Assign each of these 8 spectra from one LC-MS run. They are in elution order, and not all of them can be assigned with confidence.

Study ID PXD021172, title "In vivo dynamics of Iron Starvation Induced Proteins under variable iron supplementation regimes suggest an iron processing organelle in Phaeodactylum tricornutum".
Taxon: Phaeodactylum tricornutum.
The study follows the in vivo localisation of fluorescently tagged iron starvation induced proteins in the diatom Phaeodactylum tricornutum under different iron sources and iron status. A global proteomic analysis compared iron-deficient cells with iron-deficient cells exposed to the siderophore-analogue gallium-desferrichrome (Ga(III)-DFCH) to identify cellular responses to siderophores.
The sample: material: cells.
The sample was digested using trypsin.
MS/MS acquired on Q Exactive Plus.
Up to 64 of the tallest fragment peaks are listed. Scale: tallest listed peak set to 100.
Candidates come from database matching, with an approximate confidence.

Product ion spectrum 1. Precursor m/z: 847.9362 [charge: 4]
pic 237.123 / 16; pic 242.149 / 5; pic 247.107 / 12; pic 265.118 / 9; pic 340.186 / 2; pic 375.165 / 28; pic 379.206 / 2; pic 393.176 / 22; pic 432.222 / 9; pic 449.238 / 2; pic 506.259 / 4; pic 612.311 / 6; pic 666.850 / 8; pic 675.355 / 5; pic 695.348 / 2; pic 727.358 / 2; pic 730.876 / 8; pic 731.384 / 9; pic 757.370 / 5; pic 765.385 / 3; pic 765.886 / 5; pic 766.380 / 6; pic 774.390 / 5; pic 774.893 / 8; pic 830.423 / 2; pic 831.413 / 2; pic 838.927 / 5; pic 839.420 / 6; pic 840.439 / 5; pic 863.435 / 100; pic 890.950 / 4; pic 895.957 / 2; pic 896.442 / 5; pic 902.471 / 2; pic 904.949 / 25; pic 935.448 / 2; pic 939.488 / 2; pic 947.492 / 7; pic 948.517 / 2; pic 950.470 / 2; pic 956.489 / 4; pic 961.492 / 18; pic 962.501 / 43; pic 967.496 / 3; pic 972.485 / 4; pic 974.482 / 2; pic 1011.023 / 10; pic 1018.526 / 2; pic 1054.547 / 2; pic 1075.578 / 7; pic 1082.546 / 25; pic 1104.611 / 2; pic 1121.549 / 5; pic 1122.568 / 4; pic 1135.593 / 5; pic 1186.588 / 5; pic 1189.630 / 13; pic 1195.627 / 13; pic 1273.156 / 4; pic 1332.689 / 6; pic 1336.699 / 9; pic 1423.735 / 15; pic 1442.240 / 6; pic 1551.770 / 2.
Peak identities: 695.348 y6 | 766.380 y7 | 863.435 y8 | 432.222 y8++ | 962.501 y9 | 1075.578 y10 | 1189.630 y11 | 1336.699 y12 | 1423.735 y13 | 1273.156 y23++ | 1442.240 y26++ | 265.118 b2 | 393.176 b3 | 506.259 b4 | 1018.526 b9 | 950.470 y17-H2O++ | 247.107 b2-H2O | 375.165 b3-H2O | 237.123 a2 | 242.149 internal QI
Proposed peptide: YTQIPQLSSSRPLDIHQ(+0.98)SFNIVPANFTGTR
Est. probability: 40%
Runners-up: YTQIPQLSSSR(+0.98)PLDIHQSFNIVPANFTGTR - 25%; YTQIPQ(+0.98)LSSSRPLDIHQSFNIVPANFTGTR - 10%
Too few site-determining ions to place the modification firmly.

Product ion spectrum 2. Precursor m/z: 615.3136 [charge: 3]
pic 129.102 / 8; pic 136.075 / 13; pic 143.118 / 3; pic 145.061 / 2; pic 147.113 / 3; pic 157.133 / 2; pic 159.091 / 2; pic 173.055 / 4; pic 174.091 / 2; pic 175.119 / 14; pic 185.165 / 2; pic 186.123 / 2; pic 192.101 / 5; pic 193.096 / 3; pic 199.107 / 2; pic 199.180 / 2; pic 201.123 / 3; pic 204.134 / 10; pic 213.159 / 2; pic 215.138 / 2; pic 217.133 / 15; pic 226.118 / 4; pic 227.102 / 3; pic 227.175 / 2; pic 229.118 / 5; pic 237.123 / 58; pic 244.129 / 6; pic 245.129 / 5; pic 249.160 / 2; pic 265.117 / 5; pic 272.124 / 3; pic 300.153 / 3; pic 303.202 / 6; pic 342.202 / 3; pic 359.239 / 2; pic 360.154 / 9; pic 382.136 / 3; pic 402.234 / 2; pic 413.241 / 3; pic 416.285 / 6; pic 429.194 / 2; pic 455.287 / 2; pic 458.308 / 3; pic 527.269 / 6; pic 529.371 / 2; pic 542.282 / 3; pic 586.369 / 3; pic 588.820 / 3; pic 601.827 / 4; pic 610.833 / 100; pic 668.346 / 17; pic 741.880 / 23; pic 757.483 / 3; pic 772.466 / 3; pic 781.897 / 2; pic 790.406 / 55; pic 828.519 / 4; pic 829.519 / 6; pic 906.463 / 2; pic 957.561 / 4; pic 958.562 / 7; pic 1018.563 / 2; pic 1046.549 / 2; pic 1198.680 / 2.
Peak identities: 175.119 y1 | 359.239 y3 | 458.308 y4 | 586.369 y5 | 772.466 y7 | 1198.680 y11 | 668.346 y12++ | 741.880 y13++ | 790.406 y14++ | 265.117 b2 | 781.897 y14-NH3++ | 237.123 a2 | 199.107 internal PT | 201.123 internal TV | 217.133 internal PF-CO | 229.118 internal VE | 245.129 internal PF | 382.136 internal PFD(+21.98) | 136.075 immonium Y
Proposed peptide: TYPFDPTVESVQVALR with a sodium ion in place of a proton (+21.982 Da) (unlocalised)
Est. probability: 90%
From protein: Uncharacterized protein (PTTT1_LOCUS37588, A0A8J9X4X0); Location: 157-172

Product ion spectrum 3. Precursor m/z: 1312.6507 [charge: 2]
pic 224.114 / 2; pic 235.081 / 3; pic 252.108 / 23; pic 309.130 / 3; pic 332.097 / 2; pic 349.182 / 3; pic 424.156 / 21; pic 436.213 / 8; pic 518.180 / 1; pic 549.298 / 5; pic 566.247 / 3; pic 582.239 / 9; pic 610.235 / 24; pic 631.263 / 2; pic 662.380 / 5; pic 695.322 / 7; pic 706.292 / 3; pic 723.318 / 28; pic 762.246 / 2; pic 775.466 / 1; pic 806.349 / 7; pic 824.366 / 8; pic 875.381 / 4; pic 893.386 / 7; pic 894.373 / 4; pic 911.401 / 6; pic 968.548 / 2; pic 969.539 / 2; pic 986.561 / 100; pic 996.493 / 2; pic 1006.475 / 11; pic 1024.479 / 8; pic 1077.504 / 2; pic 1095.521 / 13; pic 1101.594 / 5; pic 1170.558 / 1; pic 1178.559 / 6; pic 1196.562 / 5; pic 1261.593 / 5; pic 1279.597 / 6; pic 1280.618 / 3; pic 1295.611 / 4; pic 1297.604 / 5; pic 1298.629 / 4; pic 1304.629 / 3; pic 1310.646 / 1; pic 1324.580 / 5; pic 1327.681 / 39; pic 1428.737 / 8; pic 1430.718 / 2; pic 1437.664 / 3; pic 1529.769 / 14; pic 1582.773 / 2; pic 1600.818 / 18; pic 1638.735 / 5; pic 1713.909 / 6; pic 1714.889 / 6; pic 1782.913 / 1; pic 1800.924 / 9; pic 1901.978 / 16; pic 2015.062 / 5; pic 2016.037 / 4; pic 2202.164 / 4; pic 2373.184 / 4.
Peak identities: 349.182 y3 | 436.213 y4 | 549.298 y5 | 662.380 y6 | 775.466 y7 | 986.561 y9 | 1101.594 y10 | 1327.681 y12 | 1428.737 y13 | 1529.769 y14 | 1600.818 y15 | 1713.909 y16 | 1800.924 y17 | 1901.978 y18 | 2015.062 y19 | 2373.184 y22 | 252.108 b2 | 309.130 b3 | 424.156 b4 | 610.235 b5 | 723.318 b6 | 824.366 b7 | 911.401 b8 | 1024.479 b9 | 1095.521 b10 | 1196.562 b11 | 1297.604 b12 | 1638.735 b15 | 968.548 y9-H2O | 969.539 y9-NH3 | 1310.646 y12-NH3 | 1782.913 y17-H2O | 806.349 b7-H2O | 893.386 b8-H2O | 1006.475 b9-H2O | 1077.504 b10-H2O | 1178.559 b11-H2O | 1279.597 b12-H2O | 224.114 a2 | 582.239 a5 | 695.322 a6 | 996.493 a9
Proposed peptide: (+57.02)-GHGDWITSLATTPEDPNLLLSSSR
Est. probability: 70%
Runners-up: GH(+57.02)GDWITSLATTPEDPNLLLSSSR - 5%
Too few site-determining ions to place the modification firmly.

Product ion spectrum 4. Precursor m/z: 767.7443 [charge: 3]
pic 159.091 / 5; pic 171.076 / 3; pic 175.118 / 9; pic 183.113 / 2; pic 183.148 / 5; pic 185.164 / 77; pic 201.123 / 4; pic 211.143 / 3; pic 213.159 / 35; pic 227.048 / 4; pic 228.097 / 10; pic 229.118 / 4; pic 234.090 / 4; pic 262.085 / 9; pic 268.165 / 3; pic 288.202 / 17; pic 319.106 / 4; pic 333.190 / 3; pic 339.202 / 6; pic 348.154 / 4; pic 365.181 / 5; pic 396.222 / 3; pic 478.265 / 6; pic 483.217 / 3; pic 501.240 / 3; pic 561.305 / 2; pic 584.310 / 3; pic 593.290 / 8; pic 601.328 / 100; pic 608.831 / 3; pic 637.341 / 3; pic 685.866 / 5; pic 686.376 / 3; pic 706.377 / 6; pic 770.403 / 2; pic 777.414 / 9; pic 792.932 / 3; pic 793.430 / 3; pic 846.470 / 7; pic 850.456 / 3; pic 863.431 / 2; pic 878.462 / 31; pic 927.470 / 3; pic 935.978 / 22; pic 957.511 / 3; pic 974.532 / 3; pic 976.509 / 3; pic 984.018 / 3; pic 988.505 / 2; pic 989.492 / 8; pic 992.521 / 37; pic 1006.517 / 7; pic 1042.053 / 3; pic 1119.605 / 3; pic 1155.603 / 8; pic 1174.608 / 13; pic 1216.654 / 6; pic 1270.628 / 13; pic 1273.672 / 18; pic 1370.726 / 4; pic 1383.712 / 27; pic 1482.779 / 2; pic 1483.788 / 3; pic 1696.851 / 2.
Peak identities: 175.118 y1 | 288.202 y2 | 601.328 y5 | 863.431 y7 | 976.509 y8 | 1174.608 y10 | 213.159 b2 | 770.403 b7 | 584.310 y5-NH3 | 185.164 a2
Proposed peptide: LVLD(+57.02)GNTILMPTIFDPSELR
Est. probability: 30%
Runners-up: (+57.02)-LVLDGNTILMPTIFDPSELR - 5%
Too few site-determining ions to place the modification firmly.

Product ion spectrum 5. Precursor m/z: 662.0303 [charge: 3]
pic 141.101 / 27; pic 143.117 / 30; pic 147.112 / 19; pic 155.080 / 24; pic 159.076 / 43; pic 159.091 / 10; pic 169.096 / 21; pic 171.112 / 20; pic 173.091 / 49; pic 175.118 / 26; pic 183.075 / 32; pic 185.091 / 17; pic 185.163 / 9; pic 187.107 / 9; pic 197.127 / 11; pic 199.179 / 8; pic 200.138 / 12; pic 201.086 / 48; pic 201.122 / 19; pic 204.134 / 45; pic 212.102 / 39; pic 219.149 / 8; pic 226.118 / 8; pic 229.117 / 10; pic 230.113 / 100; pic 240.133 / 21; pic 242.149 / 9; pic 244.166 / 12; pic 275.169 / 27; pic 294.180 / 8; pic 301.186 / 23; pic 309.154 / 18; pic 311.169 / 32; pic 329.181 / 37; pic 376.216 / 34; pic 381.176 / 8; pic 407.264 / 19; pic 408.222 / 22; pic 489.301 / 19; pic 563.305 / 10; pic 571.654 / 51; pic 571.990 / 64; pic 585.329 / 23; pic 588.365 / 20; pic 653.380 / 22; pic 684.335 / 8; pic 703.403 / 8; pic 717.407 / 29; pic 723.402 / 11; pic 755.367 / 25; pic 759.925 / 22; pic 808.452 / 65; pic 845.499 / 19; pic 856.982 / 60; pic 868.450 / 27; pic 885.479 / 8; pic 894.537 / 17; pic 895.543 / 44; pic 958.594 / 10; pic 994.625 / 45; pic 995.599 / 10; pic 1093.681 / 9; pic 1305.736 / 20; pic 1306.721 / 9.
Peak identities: none made
Proposed peptide: no confident match

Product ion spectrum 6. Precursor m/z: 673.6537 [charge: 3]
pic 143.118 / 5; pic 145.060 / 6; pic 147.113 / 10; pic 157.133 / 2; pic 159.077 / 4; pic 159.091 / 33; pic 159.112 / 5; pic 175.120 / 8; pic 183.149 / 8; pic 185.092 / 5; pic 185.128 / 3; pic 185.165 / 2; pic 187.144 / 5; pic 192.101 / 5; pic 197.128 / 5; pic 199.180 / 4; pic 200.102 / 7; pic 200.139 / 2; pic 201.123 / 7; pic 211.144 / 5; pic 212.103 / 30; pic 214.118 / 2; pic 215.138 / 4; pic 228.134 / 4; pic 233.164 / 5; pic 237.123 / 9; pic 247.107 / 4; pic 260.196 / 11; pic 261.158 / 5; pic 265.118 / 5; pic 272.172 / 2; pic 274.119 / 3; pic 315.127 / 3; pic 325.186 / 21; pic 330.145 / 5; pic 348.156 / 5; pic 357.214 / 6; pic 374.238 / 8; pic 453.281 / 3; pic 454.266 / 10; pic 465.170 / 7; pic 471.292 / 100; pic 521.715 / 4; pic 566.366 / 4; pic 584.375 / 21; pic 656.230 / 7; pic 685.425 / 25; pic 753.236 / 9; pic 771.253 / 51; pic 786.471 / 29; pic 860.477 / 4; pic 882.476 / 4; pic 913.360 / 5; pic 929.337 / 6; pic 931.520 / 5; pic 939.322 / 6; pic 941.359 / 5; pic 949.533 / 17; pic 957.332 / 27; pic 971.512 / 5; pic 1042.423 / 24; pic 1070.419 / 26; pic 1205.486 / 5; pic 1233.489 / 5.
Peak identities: 147.113 y1 | 260.196 y2 | 374.238 y3 | 471.292 y4 | 584.375 y5 | 685.425 y6 | 786.471 y7 | 949.533 y8 | 145.060 b2 | 656.230 b6 | 771.253 b7 | 957.332 b8 | 1070.419 b9 | 1233.489 b10 | 357.214 y3-NH3 | 453.281 y4-H2O | 454.266 y4-NH3 | 931.520 y8-H2O | 315.127 b4-H2O | 753.236 b7-H2O | 939.322 b8-H2O | 929.337 a8 | 1042.423 a9 | 1205.486 a10 | 159.077 internal GT | 183.149 internal LP-CO | 187.144 internal TL-CO | 197.128 internal TL-H2O | 200.139 internal NL-CO | 211.144 internal LP | 212.103 internal PN | 215.138 internal TL | 228.134 internal NL | 237.123 internal YT-CO | 247.107 internal YT-H2O | 265.118 internal YT | 274.119 internal SW | 325.186 internal LPN | 159.091 immonium W
Proposed peptide: SGTSWDDWLYTTLPNLK, carrying a sodium ion in place of a proton (+21.982 Da) at an undetermined site
Est. probability: 90%
From protein: Flavodoxin-like domain-containing protein (PTTT1_LOCUS35102, A0A8J9X989); Location: 99-115

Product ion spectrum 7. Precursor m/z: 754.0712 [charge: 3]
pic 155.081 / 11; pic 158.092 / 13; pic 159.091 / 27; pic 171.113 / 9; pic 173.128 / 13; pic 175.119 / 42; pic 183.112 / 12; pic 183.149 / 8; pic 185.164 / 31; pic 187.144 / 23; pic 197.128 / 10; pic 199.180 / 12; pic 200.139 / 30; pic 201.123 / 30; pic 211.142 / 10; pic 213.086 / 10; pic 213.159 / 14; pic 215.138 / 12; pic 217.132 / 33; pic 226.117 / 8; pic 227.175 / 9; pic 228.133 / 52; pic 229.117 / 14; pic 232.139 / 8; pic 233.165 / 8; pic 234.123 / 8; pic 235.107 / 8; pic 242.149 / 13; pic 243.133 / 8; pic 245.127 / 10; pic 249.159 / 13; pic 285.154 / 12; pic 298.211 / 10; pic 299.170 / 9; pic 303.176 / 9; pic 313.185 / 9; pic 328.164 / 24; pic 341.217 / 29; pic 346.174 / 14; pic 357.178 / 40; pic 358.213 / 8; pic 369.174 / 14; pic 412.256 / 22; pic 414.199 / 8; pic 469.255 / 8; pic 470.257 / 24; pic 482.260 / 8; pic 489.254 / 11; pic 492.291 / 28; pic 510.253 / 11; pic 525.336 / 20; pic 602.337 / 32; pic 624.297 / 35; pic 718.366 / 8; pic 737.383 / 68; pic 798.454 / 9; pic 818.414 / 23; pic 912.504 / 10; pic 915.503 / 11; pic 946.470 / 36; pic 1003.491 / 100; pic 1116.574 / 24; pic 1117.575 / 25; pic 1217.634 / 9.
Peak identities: 175.119 y1 | 303.176 y2 | 489.254 y3 | 245.127 y3++ | 602.337 y4 | 818.414 y6 | 946.470 y8 | 1003.491 y9 | 1116.574 y10 | 1217.634 y11 | 213.159 b2 | 341.217 b3 | 412.256 b4 | 525.336 b5 | 798.454 b7 | 158.092 y1-NH3 | 185.164 a2 | 228.133 internal LGG | 298.211 internal ALL | 299.170 internal VQA | 313.185 internal QAL | 328.164 internal PFT-H2O | 346.174 internal PFT | 159.091 immonium W | 1117.575 y10 M+1
Proposed peptide: LVQALLC(+57.02)PFTLGGATDLWQR as its M+1 isotope
Est. probability: 99%
Mods: carbamidomethylation on C7; Formula: C103H163N27O28S; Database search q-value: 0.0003; From protein: Transmembrane protein (PTTT1_LOCUS16730, A0A8J9X2F0); Location: 601-620

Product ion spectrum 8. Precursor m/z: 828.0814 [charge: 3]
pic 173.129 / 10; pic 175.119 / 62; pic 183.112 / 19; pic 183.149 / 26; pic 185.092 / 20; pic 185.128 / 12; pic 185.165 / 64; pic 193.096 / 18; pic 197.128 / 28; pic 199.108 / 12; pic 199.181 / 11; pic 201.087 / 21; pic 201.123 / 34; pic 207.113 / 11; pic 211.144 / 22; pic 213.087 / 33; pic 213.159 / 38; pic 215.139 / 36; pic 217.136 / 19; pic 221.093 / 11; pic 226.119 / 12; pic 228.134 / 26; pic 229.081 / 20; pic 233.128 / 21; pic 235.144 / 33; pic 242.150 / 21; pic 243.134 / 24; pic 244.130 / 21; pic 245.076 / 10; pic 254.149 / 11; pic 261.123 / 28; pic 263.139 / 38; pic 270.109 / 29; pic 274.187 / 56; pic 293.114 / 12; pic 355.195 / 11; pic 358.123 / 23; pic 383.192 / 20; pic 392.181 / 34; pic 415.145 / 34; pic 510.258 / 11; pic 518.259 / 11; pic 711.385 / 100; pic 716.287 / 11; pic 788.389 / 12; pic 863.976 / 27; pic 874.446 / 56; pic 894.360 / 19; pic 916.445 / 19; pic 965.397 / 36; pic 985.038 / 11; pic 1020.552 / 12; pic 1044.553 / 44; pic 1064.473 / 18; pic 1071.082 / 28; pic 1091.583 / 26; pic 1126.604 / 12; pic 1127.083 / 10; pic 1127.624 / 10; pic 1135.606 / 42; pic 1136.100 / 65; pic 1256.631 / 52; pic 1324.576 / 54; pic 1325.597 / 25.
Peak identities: 175.119 y1 | 711.385 y5 | 874.446 y6 | 1044.553 y8 | 1256.631 y10 | 263.139 b2 | 392.181 b3 | 235.144 a2 | 270.109 internal PDG | 383.192 internal PDGL
Proposed peptide: VYEILDEISYPDGLYPYYLR as its M+1 isotope
Est. probability: 90%
Mods: none; Formula: C119H169N23O35; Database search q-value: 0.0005; From protein: alpha-1,2-Mannosidase (PTTT1_LOCUS30248, A0A8J9SZ04); Location: 204-223